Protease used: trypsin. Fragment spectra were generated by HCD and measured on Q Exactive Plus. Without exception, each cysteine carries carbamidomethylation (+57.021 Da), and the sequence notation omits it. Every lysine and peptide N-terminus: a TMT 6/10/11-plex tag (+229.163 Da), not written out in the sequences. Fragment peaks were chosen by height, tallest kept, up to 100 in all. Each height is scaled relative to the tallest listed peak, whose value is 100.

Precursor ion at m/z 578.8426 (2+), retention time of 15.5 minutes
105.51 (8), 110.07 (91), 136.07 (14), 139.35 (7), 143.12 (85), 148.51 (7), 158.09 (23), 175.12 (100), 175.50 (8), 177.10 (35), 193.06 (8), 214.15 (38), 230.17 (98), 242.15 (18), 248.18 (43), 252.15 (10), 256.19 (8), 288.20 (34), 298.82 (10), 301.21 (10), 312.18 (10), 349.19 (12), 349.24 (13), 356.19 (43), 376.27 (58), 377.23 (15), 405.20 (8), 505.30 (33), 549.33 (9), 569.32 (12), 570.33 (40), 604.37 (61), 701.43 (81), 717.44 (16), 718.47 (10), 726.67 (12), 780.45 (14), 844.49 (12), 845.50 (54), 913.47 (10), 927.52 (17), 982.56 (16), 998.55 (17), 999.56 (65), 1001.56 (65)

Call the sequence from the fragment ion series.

Taking the precursor at m/z 578.8426 with its charge of 2+, we get a neutral mass of 1155.671 Da.

Here is the y series, read from the C-terminus and starting from water plus a proton (19.018):
y1 175.12: +156.10 = R
y2 312.18: +137.06 = H
y? 780.45: +468.27 = a stretch that the mass alone does not identify
Gap from the last y ion to MH+: 376.23 = F with the terminal +229.16

b series read N-terminus first; origin at a proton (1.007):
b1 377.23: +376.22 = F with the terminal +229.16
b2 505.30: +128.07 = Q
b3 604.37: +99.07 = V
b4 717.44: +113.07 = L/I
b5 845.50: +128.06 = Q
b6 982.56: +137.06 = H
From the last b ion up to MH+ less water: 156.11 = R

The matched peptide is FQVLQHR, calculated mass 1155.672 Da. Telling L from I takes more than these masses.

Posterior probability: 99%
What each peak is:
110.07  Imm-H
158.09  y1-NH3
175.12  y1
230.17  whole tag
312.18  y2
349.24  a1
377.23  b1
505.30  b2
570.33  prec-NH3^2
604.37  b3
717.44  b4
780.45  y6
845.50  b5
982.56  b6